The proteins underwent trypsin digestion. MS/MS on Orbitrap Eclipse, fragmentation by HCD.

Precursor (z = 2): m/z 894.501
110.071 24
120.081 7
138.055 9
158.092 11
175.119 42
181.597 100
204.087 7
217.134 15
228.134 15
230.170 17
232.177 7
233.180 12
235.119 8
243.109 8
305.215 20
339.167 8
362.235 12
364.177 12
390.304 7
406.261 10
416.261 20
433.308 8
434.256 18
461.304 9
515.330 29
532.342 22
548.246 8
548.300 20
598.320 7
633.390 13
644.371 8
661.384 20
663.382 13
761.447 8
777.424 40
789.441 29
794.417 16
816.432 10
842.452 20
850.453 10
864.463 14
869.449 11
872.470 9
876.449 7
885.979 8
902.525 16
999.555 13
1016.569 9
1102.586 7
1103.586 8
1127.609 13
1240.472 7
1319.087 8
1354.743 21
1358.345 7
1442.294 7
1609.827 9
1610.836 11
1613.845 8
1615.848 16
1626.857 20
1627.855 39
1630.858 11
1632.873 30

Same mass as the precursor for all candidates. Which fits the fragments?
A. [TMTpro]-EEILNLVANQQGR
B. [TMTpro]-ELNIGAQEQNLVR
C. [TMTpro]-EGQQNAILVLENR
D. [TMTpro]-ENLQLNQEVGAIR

D - [TMTpro]-ENLQLNQEVGAIR. b and y ions matched in the spectrum: 3 for A, 6 for B, 3 for C and 13 for D.

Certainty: 0.99
Peak identities: 175.119 y1, 416.261 y4, 515.330 y5, 644.371 y6, 999.555 y9, 1127.609 y10, 1354.743 y12, 434.256 b1, 548.300 b2, 661.384 b3, 789.441 b4, 902.525 b5, 1016.569 b6, 158.092 y1-NH3, 869.449 y8-NH3, 406.261 a1, 633.390 a3, 761.447 a4, 885.979 prec-NH3(2+), 228.134 int(VGA), 305.215 whole tag